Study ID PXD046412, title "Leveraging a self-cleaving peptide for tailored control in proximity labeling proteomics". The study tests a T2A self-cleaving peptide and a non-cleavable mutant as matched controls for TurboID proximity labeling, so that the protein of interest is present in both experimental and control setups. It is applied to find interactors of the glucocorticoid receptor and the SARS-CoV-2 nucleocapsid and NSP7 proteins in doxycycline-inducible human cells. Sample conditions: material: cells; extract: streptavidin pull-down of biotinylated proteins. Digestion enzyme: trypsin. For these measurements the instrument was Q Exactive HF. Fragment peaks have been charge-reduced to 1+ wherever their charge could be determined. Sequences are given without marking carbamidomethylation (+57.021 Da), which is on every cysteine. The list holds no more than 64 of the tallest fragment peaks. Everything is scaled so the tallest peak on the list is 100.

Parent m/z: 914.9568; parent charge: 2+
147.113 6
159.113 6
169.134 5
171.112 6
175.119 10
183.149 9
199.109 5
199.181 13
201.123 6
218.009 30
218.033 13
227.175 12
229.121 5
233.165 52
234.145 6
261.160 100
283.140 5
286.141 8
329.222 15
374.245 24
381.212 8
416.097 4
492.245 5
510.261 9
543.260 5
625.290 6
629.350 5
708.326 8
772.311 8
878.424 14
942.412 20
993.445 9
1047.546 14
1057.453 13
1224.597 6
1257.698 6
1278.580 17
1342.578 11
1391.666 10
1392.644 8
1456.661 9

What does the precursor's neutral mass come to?
First m/z − 1.00728, then × 2: 1827.899 Da.

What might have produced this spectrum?
FLILGDIDGLM[+15.9949]DEFSK
Posterior probability: 0.99
Other candidates: nothing close

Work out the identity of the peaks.
261.160 b2, 233.165 a2, 374.245 b3, 942.412 y8, 1278.580 y12-CH4SO, 878.424 y8-CH4SO, 1057.453 y9, 199.181 internal-LI-CO, 227.175 internal-LI, 1342.578 y12, 1391.666 y13-CH4SO, 510.261 y4, 772.311 y6, 708.326 y6-CH4SO, 286.141 internal-LGD, 381.212 y3, 234.145 y2, 171.112 internal-LG, 147.113 y1, 625.290 y5, 201.123 internal-DI-CO, 492.245 y4-H2O, 229.121 internal-DI

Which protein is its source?
Nuclear pore complex protein Nup107 (NUP107, P57740), residues 518 to 533.

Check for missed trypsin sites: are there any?
Count: 0.